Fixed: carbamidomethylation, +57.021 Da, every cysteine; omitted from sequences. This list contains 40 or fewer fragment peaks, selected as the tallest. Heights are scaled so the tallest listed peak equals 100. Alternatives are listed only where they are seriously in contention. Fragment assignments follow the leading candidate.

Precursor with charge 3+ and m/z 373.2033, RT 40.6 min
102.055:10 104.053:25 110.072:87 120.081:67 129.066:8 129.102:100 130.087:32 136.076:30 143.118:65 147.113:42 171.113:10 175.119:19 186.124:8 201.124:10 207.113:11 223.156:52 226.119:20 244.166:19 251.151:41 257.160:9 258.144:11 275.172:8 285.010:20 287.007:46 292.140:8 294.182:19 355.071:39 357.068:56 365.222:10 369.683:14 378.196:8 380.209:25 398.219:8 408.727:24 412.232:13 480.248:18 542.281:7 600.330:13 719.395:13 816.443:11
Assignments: 147.113 (y1 +K), 275.172 (y2 +Q), 412.232 (y3 +H), 719.395 (y6 +GHI), 816.443 (y7 +P), 408.727 (y7++), 171.113 (b2 +GI), 129.102 (y1-H2O), 130.087 (y1-NH3), 257.160 (y2-H2O), 258.144 (y2-NH3), 143.118 (a2), 292.140 (internal PGH), 542.281 (internal PGHIH), 104.053 (immonium M), 110.072 (immonium H)
Sequence: GIMPGHIHQK
Conf.: very high, 99%
Also possible: none in contention
Error: +1.6 ppm | Cleavages seen: 6 of 9

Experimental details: Sampled organism(s): Dreissena rostriformis bugensis. Sample conditions: material: digestive gland. The proteins were cleaved with trypsin. The mass spectrometer used for acquisition was Q Exactive HF-X.